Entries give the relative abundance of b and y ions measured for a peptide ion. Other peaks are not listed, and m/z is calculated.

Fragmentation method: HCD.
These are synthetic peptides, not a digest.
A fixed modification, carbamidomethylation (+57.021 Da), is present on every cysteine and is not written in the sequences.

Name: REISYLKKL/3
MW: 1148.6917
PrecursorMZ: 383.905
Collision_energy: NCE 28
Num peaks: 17
132.1019 90 y1
243.6372 60 b4^2+
251.1916 110 y4^2+
260.1969 549 y2
286.1510 579 b2
332.7232 120 y5^2+
376.2393 70 y6^2+
388.2918 529 y3
399.2350 729 b3
486.2671 999 b4
501.3759 360 y4
509.8058 140 b8^2+
649.3304 410 b5
664.4392 130 y5
751.4713 60 y6
762.4145 160 b6
890.5094 130 b7

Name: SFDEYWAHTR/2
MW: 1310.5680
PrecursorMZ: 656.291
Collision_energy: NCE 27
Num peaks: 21
175.1190 101 y1
235.1077 303 b2
276.1666 252 y2
335.6746 30 y5^2+
350.1347 414 b3
413.2256 383 y3
417.2063 81 y6^2+
479.1772 283 b4
481.7276 151 y7^2+
484.2627 716 y4
539.2410 363 y8^2+
612.7753 161 y9^2+
642.2406 121 b5
670.3420 999 y5
828.3199 61 b6
833.4053 605 y6
899.3570 61 b7
962.4479 293 y7
1036.4159 61 b8
1077.4749 747 y8
1137.4636 30 b9

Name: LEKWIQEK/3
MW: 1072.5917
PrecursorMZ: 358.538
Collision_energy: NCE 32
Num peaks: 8
147.1128 512 y1
243.1339 100 b2
276.1554 450 y2
404.2140 475 y3
416.2398 112 y6^2+
517.2980 737 y4
557.3082 225 b4
703.3774 999 y5